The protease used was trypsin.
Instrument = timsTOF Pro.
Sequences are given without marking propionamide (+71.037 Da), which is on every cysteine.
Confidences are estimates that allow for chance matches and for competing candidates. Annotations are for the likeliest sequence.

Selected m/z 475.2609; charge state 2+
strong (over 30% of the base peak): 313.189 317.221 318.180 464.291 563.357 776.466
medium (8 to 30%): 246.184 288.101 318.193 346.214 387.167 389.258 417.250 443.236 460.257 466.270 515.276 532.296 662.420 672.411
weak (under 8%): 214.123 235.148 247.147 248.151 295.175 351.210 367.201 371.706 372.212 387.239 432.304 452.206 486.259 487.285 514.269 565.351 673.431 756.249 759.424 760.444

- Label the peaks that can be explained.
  {"246.184": "y2", "288.101": "b2", "313.189": "internal NVV", "317.221": "y3", "318.180": "internal VFA", "346.214": "internal VVF", "387.167": "b3", "417.250": "internal VVFA", "460.257": "internal NVVF", "464.291": "y4", "563.357": "y5", "662.420": "y6", "776.466": "y7"}

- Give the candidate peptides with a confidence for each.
  [+42.0106]-MNVVFAVK
P(correct): 99%

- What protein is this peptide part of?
  Vacuolar protein sorting-associated protein 45 (VPS45, Q9NRW7), residues 1 to 8.

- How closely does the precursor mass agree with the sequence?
  The computed m/z is 475.2624; the error is therefore -3.2 ppm.